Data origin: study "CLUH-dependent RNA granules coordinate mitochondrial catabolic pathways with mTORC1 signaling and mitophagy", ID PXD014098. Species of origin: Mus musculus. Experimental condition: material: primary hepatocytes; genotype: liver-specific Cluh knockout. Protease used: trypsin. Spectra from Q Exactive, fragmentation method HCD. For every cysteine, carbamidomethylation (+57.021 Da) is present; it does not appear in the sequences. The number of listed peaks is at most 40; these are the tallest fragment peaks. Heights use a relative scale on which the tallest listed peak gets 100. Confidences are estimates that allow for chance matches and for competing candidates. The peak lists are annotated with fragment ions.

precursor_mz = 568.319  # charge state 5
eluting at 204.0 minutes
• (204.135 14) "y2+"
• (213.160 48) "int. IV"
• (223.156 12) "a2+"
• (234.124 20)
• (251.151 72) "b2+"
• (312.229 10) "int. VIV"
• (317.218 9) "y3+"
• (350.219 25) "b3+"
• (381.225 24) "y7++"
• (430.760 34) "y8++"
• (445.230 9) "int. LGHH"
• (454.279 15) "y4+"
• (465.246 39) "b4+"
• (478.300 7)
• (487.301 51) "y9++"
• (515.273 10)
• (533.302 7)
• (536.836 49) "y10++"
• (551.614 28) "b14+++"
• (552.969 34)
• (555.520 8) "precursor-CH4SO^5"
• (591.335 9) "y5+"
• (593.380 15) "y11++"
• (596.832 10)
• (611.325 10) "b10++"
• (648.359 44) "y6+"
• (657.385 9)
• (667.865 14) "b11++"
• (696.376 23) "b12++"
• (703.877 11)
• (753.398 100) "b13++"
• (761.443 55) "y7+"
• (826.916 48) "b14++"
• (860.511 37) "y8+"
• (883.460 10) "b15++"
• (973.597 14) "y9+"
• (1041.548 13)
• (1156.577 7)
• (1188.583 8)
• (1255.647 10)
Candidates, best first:
* LHVDPENFRLLGNM(ox)IVIVLGHHLGK (very strong)
PTMs: oxidation on M14; Share of listed intensity explained: 85%; Bonds covered: 17 of 24; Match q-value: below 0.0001; Precursor neutral mass: 2836.559 Da; Order not shown by the fragments: L1-H2, P5-L10, G24-K25